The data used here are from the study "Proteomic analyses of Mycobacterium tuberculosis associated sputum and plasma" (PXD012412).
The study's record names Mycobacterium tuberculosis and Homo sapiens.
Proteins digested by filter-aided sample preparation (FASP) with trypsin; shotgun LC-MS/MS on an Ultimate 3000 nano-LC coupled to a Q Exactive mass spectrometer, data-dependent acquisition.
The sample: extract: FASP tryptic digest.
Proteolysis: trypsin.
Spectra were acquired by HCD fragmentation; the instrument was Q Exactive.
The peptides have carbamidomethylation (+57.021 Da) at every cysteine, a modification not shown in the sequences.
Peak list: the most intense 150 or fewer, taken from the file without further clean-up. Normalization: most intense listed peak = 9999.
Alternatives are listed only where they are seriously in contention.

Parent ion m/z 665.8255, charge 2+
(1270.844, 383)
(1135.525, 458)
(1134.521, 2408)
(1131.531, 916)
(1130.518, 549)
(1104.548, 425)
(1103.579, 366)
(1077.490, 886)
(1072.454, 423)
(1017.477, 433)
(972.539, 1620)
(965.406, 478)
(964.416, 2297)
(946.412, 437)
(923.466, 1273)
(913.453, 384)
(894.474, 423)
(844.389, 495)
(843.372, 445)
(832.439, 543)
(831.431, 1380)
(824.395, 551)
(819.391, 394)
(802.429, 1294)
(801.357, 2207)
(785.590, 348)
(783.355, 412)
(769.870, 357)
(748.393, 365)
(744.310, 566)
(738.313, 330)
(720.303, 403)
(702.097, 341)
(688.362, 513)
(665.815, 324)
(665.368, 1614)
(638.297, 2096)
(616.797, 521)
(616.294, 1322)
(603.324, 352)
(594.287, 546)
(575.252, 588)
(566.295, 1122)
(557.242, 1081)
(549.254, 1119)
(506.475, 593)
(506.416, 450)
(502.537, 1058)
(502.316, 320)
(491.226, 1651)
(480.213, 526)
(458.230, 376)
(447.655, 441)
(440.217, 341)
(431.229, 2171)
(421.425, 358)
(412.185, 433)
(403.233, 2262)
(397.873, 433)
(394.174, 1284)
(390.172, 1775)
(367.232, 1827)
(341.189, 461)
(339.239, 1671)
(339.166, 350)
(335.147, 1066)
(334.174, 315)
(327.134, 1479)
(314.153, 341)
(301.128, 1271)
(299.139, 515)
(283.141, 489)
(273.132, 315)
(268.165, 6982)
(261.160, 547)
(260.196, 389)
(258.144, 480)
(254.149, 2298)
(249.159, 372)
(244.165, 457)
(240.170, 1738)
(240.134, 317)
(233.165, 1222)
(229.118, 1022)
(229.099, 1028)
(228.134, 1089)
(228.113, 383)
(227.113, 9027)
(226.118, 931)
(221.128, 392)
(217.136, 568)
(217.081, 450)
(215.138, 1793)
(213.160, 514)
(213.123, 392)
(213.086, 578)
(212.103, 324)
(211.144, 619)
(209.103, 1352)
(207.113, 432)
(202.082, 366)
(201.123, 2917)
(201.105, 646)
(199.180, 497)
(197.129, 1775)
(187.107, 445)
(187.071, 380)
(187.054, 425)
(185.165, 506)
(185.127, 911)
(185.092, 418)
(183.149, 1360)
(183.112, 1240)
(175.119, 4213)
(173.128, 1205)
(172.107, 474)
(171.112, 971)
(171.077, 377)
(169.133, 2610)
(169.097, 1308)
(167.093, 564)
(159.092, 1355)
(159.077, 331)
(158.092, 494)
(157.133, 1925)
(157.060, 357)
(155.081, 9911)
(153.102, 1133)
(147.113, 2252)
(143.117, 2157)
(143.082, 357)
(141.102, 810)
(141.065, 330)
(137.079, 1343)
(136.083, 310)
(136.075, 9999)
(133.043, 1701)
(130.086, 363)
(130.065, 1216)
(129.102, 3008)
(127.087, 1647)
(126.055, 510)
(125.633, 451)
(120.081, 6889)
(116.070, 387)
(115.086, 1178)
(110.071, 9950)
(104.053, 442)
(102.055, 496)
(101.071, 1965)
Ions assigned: [(227.11, "y2"), (390.17, "y3"), (491.23, "y4"), (638.30, "y5"), (801.36, "y6"), (964.42, "y7"), (1077.49, "y8"), (1134.52, "y9"), (616.29, "y10^2"), (197.13, "b2"), (254.15, "b3"), (367.23, "b4"), (1104.55, "b9"), (209.10, "y2-H2O"), (783.36, "y6-H2O"), (946.41, "y7-H2O"), (923.47, "b8-H2O"), (169.13, "a2"), (339.24, "a4"), (268.17, "int(PGL)"), (334.17, "int(GLY)"), (394.17, "int(YFT-H2O)"), (412.19, "int(YFT)"), (431.23, "int(PGLY)"), (440.22, "int(LYY)"), (575.25, "int(YYFT)"), (594.29, "int(PGLYY)"), (110.07, "H immonium"), (120.08, "F immonium"), (136.08, "Y immonium"), (137.08, "Y immonium+i"), (616.80, "y10^2+i"), (1135.53, "y9+i")]
Peptide: VPGLYYFTYHA (prob. 99%)
Mods: none
Theoretical neutral mass: 1329.6394 Da
Intensity explained: 43%
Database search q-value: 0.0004
Protein match: Complement C1q subcomponent subunit B (C1QB, P02746)
Location: 164-174
Observed mass: 1329.636 Da
Termini: one end was not made by the enzyme